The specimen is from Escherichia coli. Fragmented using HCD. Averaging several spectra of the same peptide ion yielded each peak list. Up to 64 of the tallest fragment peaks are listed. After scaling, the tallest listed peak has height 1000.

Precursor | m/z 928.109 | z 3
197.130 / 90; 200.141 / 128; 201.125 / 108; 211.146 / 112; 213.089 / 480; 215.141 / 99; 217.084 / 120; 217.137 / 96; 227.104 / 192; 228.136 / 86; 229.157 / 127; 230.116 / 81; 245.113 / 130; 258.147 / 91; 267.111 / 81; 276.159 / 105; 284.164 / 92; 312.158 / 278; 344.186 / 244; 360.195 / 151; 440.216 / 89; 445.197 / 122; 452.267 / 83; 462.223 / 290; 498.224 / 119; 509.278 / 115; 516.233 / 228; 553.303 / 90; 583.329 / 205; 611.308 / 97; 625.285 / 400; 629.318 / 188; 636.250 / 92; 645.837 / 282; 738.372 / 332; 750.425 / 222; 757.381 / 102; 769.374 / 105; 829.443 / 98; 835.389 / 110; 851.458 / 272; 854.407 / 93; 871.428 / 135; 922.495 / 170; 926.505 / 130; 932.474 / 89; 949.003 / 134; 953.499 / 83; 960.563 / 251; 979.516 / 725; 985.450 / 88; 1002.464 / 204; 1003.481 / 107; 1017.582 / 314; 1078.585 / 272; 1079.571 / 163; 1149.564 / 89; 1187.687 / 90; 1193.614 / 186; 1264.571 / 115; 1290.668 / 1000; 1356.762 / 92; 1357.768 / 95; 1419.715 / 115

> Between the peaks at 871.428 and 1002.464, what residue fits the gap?
Delta = 131.036; match: methionine (M) (residue mass 131.040).

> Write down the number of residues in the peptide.
25 amino acid residues.

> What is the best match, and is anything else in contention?
DTLDALQNMFDVEPDVGALLYGEEK (99%)

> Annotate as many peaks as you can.
197.130	int. TL-H2O
213.089	int. PD
215.141	int. TL
217.084	b2
227.104	int. EP
228.136	int. VGA
258.147	y2-H2O
276.159	y2
312.158	b3-H2O
440.216	int. PDVGA
445.197	b4
462.223	y4
498.224	b5-H2O
516.233	b5
553.303	int. PDVGAL
611.308	b6-H2O
625.285	y5
629.318	b6
645.837	y12++
738.372	y6
757.381	b7
851.458	y7
871.428	b8
922.495	y8
979.516	y9
1002.464	b9
1003.481	b9 isotope
1078.585	y10
1079.571	y10 isotope
1193.614	y11
1264.571	b11
1290.668	y12
1419.715	y13

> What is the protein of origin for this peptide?
Hydrogenase maturation factor HypC (hypC, P0AAM3), residues 66 to 90.

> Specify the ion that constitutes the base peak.
The ion observed at m/z 1290.668 is y12. It represents the last 12 residues (PDVGALLYGEEK), charge 1+.